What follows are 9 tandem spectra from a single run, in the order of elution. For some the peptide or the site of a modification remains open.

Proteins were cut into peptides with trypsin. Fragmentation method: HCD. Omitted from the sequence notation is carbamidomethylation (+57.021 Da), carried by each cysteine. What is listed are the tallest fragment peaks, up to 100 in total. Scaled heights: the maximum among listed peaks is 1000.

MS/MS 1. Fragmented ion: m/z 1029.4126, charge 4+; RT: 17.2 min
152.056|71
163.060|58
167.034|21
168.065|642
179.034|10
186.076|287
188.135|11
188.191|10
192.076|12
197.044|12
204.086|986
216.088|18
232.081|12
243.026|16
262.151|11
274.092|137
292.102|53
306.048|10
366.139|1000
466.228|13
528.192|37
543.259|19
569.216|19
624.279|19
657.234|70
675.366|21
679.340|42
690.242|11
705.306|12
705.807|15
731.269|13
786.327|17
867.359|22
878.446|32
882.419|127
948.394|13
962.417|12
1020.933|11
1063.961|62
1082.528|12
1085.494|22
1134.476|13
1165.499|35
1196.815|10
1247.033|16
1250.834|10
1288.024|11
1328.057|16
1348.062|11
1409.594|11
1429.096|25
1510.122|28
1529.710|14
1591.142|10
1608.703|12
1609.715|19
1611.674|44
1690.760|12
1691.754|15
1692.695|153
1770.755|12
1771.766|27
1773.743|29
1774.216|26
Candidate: none found

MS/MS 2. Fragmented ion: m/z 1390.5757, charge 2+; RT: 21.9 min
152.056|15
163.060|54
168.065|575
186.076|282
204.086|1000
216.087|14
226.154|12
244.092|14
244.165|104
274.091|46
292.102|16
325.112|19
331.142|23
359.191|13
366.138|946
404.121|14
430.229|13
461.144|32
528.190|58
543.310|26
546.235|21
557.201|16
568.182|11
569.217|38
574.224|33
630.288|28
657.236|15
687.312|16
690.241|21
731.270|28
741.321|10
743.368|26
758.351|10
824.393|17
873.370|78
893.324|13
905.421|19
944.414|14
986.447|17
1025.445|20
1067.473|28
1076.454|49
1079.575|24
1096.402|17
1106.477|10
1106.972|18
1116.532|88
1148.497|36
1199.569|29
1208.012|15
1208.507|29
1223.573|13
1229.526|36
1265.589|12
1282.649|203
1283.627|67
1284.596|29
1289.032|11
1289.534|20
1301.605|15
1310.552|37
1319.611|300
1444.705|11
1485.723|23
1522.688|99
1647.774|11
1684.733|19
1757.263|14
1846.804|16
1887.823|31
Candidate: NECGILADPK, glycosylated (about 1664 Da of glycan, composition uncertain) - 0.90
Fragment matches:
168.065	HexNAc-2H2O oxonium
186.076	HexNAc-H2O oxonium
204.086	HexNAc oxonium
226.154	y2-H2O
244.092	b2
244.165	y2
331.142	int(CGI)
359.191	y3
366.138	HexHexNAc oxonium
404.121	b3
430.229	y4
461.144	b4
528.190	Hex2HexNAc oxonium
543.310	y5
546.235	a5
557.201	b5-NH3
574.224	b5
687.312	b6
741.321	b7-NH3
758.351	b7
873.370	b8
1116.532	Y0
1319.611	Y1
1522.688	Y2
1684.733	Y3
1846.804	Y4

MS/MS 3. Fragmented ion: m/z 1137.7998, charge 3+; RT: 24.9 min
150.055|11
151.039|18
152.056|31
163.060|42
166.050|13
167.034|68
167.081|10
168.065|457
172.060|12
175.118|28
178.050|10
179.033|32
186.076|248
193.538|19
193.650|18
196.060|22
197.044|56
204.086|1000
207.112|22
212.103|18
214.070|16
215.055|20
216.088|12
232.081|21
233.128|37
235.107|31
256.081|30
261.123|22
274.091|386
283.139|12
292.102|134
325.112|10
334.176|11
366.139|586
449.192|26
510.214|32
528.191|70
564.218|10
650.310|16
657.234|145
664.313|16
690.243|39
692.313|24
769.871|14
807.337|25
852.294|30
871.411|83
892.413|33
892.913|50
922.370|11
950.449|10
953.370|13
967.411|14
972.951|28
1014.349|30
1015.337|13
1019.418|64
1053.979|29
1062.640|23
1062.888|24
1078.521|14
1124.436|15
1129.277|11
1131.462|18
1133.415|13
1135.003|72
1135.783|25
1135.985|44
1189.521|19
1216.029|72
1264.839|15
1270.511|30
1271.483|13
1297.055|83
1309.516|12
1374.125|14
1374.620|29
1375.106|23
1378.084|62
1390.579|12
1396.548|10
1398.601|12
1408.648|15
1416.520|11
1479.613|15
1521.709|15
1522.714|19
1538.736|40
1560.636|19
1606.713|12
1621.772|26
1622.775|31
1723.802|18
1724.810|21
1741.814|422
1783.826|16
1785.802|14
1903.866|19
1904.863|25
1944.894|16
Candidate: AYVCGIQNSVSAN[Glycan:HexNAc3Hex6NeuAc1]R - 0.90
Fragment matches:
168.065	HexNAc-2H2O oxonium
175.118	y1
186.076	HexNAc-H2O oxonium
204.086	HexNAc oxonium
207.112	a2
235.107	b2
274.091	NeuAc-H2O oxonium
292.102	NeuAc oxonium
334.176	b3
366.139	HexHexNAc oxonium
528.191	Hex2HexNAc oxonium
657.234	HexHexNAcNeuAc oxonium
664.313	b6
769.871	Y0 2+
871.411	Y1 2+
972.951	Y2 2+
1053.979	Y3 2+
1135.003	Y4 2+
1216.029	Y5 2+
1538.736	Y0
1741.814	Y1
1944.894	Y2

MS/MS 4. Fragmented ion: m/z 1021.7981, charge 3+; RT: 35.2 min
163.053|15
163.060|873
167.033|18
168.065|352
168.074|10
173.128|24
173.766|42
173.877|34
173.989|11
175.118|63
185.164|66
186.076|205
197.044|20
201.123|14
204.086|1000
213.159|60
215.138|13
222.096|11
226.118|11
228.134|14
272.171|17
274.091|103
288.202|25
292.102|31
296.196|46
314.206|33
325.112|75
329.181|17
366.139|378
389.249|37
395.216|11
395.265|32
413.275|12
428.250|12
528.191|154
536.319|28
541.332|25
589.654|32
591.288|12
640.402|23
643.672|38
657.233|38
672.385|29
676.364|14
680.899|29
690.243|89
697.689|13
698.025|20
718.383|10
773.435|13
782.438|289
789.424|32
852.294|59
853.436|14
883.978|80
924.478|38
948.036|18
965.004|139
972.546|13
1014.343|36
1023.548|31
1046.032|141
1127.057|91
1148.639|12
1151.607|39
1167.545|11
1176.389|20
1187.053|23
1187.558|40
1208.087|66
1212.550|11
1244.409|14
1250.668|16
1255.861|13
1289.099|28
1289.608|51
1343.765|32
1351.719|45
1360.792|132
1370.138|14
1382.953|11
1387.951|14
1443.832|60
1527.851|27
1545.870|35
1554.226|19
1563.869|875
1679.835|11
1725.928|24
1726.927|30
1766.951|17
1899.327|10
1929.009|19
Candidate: VITVQVANFTLR with an N-glycan of about 1703 Da, composition not settled - 0.90
Fragment matches:
168.065	HexNAc-2H2O oxonium
173.128	int(TV-CO)
175.118	y1
185.164	a2
186.076	HexNAc-H2O oxonium
201.123	int(TV)
204.086	HexNAc oxonium
213.159	b2
215.138	int(IT)
228.134	int(VQ)
288.202	y2
296.196	b3-H2O
314.206	b3
329.181	int(TVQ)
366.139	HexHexNAc oxonium
389.249	y3
395.265	b4-H2O
413.275	b4
428.250	int(TVQV)
528.191	Hex2HexNAc oxonium
536.319	y4
541.332	b5
589.654	Y2 3+
640.402	b6
643.672	Y3 3+
680.899	Y0 2+
697.689	Y4 3+
698.025	Y4 3+ M+1
782.438	Y1 2+
883.978	Y2 2+
965.004	Y3 2+
972.546	b9
1046.032	Y4 2+
1127.057	Y5 2+
1148.639	y10
1360.792	Y0
1563.869	Y1
1766.951	Y2
1929.009	Y3

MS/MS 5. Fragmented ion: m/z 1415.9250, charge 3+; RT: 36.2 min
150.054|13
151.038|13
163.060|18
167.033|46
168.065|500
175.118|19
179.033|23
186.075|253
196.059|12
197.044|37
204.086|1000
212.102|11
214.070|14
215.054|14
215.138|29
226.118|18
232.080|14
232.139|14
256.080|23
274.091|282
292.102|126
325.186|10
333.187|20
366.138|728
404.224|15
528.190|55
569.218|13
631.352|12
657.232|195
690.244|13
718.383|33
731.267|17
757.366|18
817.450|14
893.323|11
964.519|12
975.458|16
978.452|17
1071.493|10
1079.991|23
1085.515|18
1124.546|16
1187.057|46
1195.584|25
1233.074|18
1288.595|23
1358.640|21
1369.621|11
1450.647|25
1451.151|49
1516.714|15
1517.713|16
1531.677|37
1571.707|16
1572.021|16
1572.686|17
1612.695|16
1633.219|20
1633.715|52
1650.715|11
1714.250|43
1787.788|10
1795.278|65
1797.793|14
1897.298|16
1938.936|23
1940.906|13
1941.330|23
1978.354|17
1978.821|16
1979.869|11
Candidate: ITPNNN[Glycan:HexNAc4Hex6NeuAc1]GTYACFVSNLATGR - 0.90
Fragment matches:
168.065	HexNAc-2H2O oxonium
175.118	y1
186.075	HexNAc-H2O oxonium
204.086	HexNAc oxonium
212.102	int(PN)
215.138	b2
232.139	y2
274.091	NeuAc-H2O oxonium
292.102	NeuAc oxonium
333.187	y3
366.138	HexHexNAc oxonium
404.224	y4
528.190	Hex2HexNAc oxonium
631.352	y6
657.232	HexHexNAcNeuAc oxonium
718.383	y7
817.450	y8
964.519	y9
975.458	b9
978.452	y18 2+
1085.515	Y0 2+
1124.546	y10
1187.057	Y1 2+
1195.584	y11
1288.595	Y2 2+
1358.640	y12
1369.621	Y3 2+
1450.647	Y4 2+
1451.151	Y4 2+ M+1
1516.714	y14
1517.713	y14 M+1
1531.677	Y5 2+

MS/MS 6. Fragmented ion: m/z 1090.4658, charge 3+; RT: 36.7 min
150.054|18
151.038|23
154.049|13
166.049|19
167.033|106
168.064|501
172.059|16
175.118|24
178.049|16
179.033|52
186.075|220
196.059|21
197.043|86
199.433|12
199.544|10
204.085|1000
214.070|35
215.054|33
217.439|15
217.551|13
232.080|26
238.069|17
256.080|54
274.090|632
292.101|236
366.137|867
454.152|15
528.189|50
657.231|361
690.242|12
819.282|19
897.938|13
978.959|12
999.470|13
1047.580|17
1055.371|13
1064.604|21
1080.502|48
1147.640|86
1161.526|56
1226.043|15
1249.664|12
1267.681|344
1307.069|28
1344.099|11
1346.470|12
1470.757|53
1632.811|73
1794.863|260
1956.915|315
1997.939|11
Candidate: no confident match

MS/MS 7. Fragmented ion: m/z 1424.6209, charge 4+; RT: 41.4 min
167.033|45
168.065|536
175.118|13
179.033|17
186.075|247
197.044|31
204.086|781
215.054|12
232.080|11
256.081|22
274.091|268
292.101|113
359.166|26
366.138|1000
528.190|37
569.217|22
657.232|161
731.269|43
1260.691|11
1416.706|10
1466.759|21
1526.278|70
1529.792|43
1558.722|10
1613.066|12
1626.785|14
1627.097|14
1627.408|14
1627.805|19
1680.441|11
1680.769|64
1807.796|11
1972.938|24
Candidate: no confident match

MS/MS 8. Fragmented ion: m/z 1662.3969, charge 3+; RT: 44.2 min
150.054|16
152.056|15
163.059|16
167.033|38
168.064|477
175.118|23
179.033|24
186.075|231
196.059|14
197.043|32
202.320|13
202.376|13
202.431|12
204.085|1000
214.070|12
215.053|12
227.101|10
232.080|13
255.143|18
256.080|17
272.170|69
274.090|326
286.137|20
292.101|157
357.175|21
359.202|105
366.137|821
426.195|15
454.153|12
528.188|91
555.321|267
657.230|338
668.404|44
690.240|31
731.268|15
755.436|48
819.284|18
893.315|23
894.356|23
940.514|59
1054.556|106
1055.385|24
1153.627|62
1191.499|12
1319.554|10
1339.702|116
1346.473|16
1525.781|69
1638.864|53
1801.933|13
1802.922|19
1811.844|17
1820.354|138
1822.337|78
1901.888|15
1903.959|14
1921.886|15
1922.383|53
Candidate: DAVAFTCEPEAQN[Glycan:HexNAc3Hex4NeuAc1]TTYLWWVNGQSLPVSPR - 0.90
Fragment matches:
168.064	HexNAc-2H2O oxonium
175.118	y1
186.075	HexNAc-H2O oxonium
204.085	HexNAc oxonium
227.101	int(EP)
255.143	y2-NH3
272.170	y2
274.090	NeuAc-H2O oxonium
286.137	b3
292.101	NeuAc oxonium
357.175	b4
359.202	y3
366.137	HexHexNAc oxonium
426.195	int(PEAQ)
528.188	Hex2HexNAc oxonium
555.321	y5
657.230	HexHexNAcNeuAc oxonium
668.404	y6
755.436	y7
894.356	b8
940.514	y9
1054.556	y10
1153.627	y11
1191.499	b11
1319.554	b12
1339.702	y12
1525.781	y13
1638.864	y14
1801.933	y15
1802.922	y15 M+1
1820.354	Y1 2+
1921.886	Y2 2+
1922.383	Y2 2+ M+1

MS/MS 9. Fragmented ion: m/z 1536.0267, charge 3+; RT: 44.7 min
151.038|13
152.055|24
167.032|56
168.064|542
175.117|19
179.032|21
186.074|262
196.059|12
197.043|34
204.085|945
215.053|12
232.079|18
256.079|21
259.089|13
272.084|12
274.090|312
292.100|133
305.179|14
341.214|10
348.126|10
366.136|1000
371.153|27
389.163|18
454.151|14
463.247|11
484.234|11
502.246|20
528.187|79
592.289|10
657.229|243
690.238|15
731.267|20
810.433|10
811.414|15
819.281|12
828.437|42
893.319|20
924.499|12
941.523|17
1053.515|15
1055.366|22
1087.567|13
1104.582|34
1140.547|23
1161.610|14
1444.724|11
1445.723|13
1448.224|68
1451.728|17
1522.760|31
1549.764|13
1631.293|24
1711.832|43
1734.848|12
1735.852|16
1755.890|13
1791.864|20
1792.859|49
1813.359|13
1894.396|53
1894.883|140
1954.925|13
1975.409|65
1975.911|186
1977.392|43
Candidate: SDSVILNVLYGPDAPTISPLN[Glycan:HexNAc4Hex5NeuAc1]TSYR - 0.90
Fragment matches:
168.064	HexNAc-2H2O oxonium
175.117	y1
186.074	HexNAc-H2O oxonium
204.085	HexNAc oxonium
272.084	b3-H2O
274.090	NeuAc-H2O oxonium
292.100	NeuAc oxonium
341.214	int(ILN)
366.136	HexHexNAc oxonium
371.153	b4-H2O
389.163	b4
484.234	b5-H2O
502.246	b5
528.187	Hex2HexNAc oxonium
657.229	HexHexNAcNeuAc oxonium
810.433	b8-H2O
811.414	b8-NH3
828.437	b8
924.499	b9-NH3
941.523	b9
1104.582	b10
1161.610	b11
1444.724	b14
1445.723	b14 M+1
1448.224	Y1 2+
1549.764	Y2 2+
1755.890	b17